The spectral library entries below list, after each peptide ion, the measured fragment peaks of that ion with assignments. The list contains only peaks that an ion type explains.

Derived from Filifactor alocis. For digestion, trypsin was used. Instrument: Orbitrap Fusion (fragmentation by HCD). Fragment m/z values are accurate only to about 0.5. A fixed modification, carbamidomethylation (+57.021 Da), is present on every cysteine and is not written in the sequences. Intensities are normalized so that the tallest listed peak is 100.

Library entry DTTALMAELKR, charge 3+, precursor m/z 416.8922
157.0 : 32 "y1-H2O+"
175.1 : 34 "y1+"
189.0 : 54 "a2+"
199.1 : 15 "b2-H2O+"
208.7 : 12 "y3++"
217.1 : 30 "b2+"
286.2 : 17 "y2-NH3+"
303.1 : 16 "y2+"
308.8 : 12 "y5++"
374.2 : 56 "y6++"
430.8 : 31 "y7++"
466.3 : 19 "y8++"
517.0 : 10 "y9++"
545.4 : 32 "y4+"
616.3 : 100 "y5+"
617.3 : 31 "y5+ M+1"
747.4 : 75 "y6+"
748.3 : 34 "y6+ M+1"
860.4 : 29 "y7+"
861.4 : 18 "y7+ M+1"
Estimated confidence: 99%

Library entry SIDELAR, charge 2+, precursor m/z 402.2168
158.1 : 5 "y1-NH3+"
173.1 : 100 "a2+"
175.1 : 11 "y1+"
201.1 : 9 "b2+"
228.1 : 4 "y2-H2O+"
229.1 : 10 "y2-NH3+"
245.1 : 8 "y4++"
316.2 : 3 "b3+"
342.2 : 4 "y3-NH3+"
359.2 : 12 "y3+"
470.3 : 3 "y4-H2O+"
488.2 : 18 "y4+"
586.3 : 5 "y5-NH3+"
603.3 : 66 "y5+"
604.3 : 22 "y5+ M+1"
Estimated confidence: 99%

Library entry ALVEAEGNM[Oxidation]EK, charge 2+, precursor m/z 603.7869
147.0 : 13 "y1+"
157.1 : 52 "a2+"
185.1 : 100 "b2+"
284.1 : 18 "b3+"
413.3 : 10 "b4+"
594.2 : 35 "y5+"
723.1 : 30 "y6+"
794.3 : 72 "y7+"
795.3 : 23 "y7+ M+1"
905.3 : 16 "y8-H2O+"
923.2 : 78 "y8+"
924.3 : 23 "y8+ M+1"
1022.3 : 39 "y9+"
1023.3 : 17 "y9+ M+1"
Estimated confidence: 99%

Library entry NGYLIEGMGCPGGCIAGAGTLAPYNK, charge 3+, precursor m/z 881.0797
261.1 : 23 "y2+"
335.1 : 35 "b3+"
504.1 : 11 "y4-NH3+"
521.2 : 100 "y4+"
522.1 : 33 "y4+ M+1"
561.0 : 19 "b5+"
592.3 : 44 "y5+"
747.4 : 12 "b7+"
774.1 : 15 "y16++"
806.4 : 15 "y7+"
854.0 : 21 "y17++"
861.2 : 15 "b8-NH3+"
863.4 : 31 "y8+"
878.4 : 16 "b8+"
935.4 : 17 "b9+"
991.4 : 71 "y10+"
992.5 : 22 "y10+ M+1"
1062.4 : 50 "y11+"
1063.5 : 38 "y11+ M+1"
1095.3 : 18 "b10+"
1096.4 : 15 "b10+ M+1"
1175.6 : 20 "y12+"
1306.4 : 13 "b13+"
1466.5 : 12 "b14+"
1546.8 : 14 "y16+"
Estimated confidence: 99%

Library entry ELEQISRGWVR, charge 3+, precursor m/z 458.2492
159.0 : 16 "imm W"
175.1 : 17 "y1+"
215.1 : 19 "a2+"
225.2 : 13 "b2-H2O+ or y5+++"
337.0 : 5 "y5++"
354.2 : 5 "b3-H2O+"
372.1 : 7 "b3+"
380.8 : 64 "y6++"
437.4 : 61 "y7++"
492.7 : 23 "y8-NH3++ or y8-H2O++"
501.3 : 58 "y8++"
517.2 : 9 "y4+"
556.9 : 36 "y9-H2O++"
566.0 : 100 "y9++"
622.3 : 10 "y10++"
743.3 : 6 "y6-NH3+"
856.4 : 4 "b7+"
873.4 : 4 "y7+"
Estimated confidence: 99%